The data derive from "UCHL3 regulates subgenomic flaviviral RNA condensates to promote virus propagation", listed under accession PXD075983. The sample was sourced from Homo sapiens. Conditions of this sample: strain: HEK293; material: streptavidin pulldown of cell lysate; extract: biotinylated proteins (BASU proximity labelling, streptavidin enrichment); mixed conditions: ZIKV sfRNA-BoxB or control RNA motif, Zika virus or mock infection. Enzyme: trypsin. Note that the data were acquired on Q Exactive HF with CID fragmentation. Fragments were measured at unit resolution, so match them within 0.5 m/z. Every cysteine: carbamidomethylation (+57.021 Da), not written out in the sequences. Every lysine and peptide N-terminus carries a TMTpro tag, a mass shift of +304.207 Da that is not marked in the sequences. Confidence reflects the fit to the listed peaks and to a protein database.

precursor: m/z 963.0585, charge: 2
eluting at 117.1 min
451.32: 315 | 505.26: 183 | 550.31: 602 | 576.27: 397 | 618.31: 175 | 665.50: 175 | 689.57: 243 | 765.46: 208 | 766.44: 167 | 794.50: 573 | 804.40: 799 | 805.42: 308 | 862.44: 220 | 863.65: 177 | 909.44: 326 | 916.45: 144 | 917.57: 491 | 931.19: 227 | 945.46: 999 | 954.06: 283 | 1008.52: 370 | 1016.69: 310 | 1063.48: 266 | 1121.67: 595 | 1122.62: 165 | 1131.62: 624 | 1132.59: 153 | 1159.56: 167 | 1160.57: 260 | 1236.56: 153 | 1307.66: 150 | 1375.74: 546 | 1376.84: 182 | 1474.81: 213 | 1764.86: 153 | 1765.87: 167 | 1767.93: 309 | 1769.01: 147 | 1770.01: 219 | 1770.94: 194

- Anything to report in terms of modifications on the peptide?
  No modification to report.

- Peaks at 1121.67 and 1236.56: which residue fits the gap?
  The gap amounts to 114.89; the matching residue is aspartate (D) at residue mass 115.03.

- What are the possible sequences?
  SLALDIVDEDVK (confident, 99%)

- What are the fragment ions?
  {"451.32": "y1", "550.31": "y2", "665.50": "y3", "794.50": "y4", "909.44": "y5", "1008.52": "y6", "1121.67": "y7", "1236.56": "y8", "505.26": "b2", "576.27": "b3", "689.57": "b4", "804.40": "b5", "917.57": "b6", "1016.69": "b7", "1131.62": "b8", "1375.74": "b10", "1474.81": "b11", "954.06": "precursor-H2O 2+", "805.42": "b5 M+1", "1122.62": "y7 M+1", "1132.59": "b8 M+1", "1376.84": "b10 M+1"}

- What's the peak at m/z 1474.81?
  That's b11 at m/z 1474.81, in other words the first 11 residues (SLALDIVDEDV), charge 1+.

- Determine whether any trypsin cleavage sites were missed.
  There are none.